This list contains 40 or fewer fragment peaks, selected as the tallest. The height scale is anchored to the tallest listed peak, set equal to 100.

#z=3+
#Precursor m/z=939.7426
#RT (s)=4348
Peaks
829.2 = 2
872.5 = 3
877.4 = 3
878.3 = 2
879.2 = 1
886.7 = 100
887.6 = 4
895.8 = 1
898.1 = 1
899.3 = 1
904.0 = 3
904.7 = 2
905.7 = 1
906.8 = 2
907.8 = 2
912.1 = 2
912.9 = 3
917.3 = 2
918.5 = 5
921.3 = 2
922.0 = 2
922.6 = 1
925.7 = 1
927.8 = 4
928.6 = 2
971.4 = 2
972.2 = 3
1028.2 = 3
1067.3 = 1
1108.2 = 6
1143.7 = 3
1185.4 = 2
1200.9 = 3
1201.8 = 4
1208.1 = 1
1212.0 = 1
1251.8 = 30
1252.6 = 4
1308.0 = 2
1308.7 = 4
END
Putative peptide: N(+0.98)SITDAC(+57.02)LSVVAQTFMDSC(+57.02)STSEHR
Estimated confidence: 35%
Explained peaks: y18^2+ = 1028.2, y19^2+ = 1108.2, y21^2+ = 1200.9, y22^2+ = 1251.8

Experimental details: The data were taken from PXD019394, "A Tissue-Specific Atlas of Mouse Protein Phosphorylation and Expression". Origin (species): Mus musculus. Conditions of this sample: run type: fraction series; material: brain; extract: whole proteome, in-gel tryptic digest; fraction: 3. Digest: trypsin. Run on LTQ Orbitrap, fragmented with CID. Fragments were measured at unit resolution, so match them within 0.5 m/z.